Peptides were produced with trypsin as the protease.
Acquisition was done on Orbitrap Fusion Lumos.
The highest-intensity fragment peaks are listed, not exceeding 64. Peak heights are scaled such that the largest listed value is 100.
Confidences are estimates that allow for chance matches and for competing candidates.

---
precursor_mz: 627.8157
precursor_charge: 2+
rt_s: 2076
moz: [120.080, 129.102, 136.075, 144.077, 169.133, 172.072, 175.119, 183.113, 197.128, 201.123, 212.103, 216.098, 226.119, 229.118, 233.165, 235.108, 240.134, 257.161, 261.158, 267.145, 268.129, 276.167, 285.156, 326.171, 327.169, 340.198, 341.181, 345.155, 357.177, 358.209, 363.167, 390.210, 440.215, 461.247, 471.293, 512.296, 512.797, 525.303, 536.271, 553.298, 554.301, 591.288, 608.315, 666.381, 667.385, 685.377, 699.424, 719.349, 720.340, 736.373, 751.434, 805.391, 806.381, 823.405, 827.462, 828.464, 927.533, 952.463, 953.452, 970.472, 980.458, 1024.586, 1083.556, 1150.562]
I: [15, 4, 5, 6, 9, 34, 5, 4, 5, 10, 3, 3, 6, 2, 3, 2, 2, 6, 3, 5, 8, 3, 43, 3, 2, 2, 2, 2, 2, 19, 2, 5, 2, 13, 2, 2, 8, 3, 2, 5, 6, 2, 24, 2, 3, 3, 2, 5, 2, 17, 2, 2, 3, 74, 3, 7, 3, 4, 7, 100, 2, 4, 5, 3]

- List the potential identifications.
  1. NGLFSQFANTR 0.99

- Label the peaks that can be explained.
  120.08 [immonium F] | 144.08 [a2] | 172.07 [b2] | 175.12 [y1] | 216.10 [internal SQ] | 235.11 [internal FS] | 257.16 [a3] | 267.15 [b3-18] | 268.13 [b3-17] | 276.17 [y2] | 285.16 [b3] | 345.16 [internal FSQ-18] | 363.17 [internal FSQ] | 390.21 [y3] | 461.25 [y4] | 591.29 [y5-17] | 608.32 [y5] | 719.35 [y6-17] | 736.37 [y6] | 805.39 [y7-18] | 806.38 [y7-17] | 823.41 [y7] | 952.46 [y8-18] | 953.45 [y8-17] | 970.47 [y8] | 1083.56 [y9]
Likely also present: EVPVENLIPNK (2+, m/z 626.35): 229.12 [b2] | 261.16 [y2] | 326.17 [b3] | 358.21 [y3] | 471.29 [y4] | 827.46 [y7]